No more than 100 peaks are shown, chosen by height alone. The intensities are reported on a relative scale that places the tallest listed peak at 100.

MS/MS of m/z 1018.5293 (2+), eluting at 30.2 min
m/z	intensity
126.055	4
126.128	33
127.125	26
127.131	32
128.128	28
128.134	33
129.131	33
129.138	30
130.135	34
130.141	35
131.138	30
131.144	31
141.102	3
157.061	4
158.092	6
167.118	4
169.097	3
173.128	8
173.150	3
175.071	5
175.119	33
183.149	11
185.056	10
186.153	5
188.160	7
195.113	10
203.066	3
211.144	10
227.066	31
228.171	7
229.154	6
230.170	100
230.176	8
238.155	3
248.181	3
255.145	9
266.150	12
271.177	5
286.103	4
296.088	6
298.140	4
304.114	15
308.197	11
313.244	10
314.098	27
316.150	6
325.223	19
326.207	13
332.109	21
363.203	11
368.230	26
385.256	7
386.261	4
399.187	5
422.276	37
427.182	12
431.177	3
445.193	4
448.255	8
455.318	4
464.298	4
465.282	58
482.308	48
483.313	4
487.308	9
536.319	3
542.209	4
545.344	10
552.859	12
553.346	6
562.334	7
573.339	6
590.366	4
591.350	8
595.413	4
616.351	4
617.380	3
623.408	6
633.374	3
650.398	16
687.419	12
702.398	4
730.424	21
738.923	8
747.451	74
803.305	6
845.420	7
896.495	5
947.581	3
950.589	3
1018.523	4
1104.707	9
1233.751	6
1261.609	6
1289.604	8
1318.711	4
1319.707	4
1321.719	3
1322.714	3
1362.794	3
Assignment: (ac)-SDSLDNEEK(tmt)PPAPPLR (0.99)
Modifications: acetylation on the N-terminus and a TMT 6/10/11-plex tag on K9
Elemental formula: C85[13C]4H143N22[15N]O31
Calculated monoisotopic mass: 2035.0425 Da
Precursor error: +0.8 ppm
Share of listed intensity explained: 82%
Backbone bonds with an ion: 13 of 15
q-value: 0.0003
Protein match: Serine/threonine-protein kinase PAK 3 (Pak3, Q62829)
Precursor neutral mass: 2035.044 Da
Order taken from the database: S1-D2, P14-L15
Identified fragments:
126.128 → reporter
127.125 → reporter
127.131 → reporter
128.128 → reporter
128.134 → reporter
129.131 → reporter
129.138 → reporter
130.135 → reporter
130.141 → reporter
131.138 → reporter
131.144 → reporter
141.102 → int. PA-28
158.092 → y1-17
167.118 → int. PP-28
169.097 → int. PA
175.071 → int. DS-28
175.119 → y1
183.149 → int. PL-28
185.056 → int. DS-18
195.113 → int. PP
203.066 → int. DS
211.144 → int. PL
227.066 → b2-18
230.170 → cleaved tag
266.150 → int. PPA
271.177 → y2-17
298.140 → int. DSL-18
304.114 → a3
308.197 → int. PPL
314.098 → b3-18
316.150 → int. DSL
332.109 → b3
363.203 → int. PPAP
368.230 → y3-17
385.256 → y3
386.261 → y3+i
427.182 → b4-18
431.177 → int. DSLD
445.193 → b4
455.318 → int. K(tmt)P
464.298 → y4-18
465.282 → y4-17
482.308 → y4
483.313 → y4+i
487.308 → int. EK(tmt)
536.319 → y5-17
542.209 → b5-18
552.859 → y8^2
553.346 → y5
573.339 → int. PPAPPL
616.351 → int. EEK(tmt)
617.380 → y9^2
623.408 → int. K(tmt)PPA
633.374 → y6-17
650.398 → y6
730.424 → y7-17
738.923 → y11^2
747.451 → y7
803.305 → b7
896.495 → y14^2
1018.523 → precursor^2
1104.707 → y8
1233.751 → y9
1261.609 → a9
1289.604 → b9
1362.794 → y10

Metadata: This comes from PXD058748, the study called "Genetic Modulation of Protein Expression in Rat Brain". Sample origin: Rattus norvegicus. The sample: material: whole brain. Enzymatic digestion was performed using trypsin. Recorded with HCD fragmentation (instrument: Orbitrap Fusion).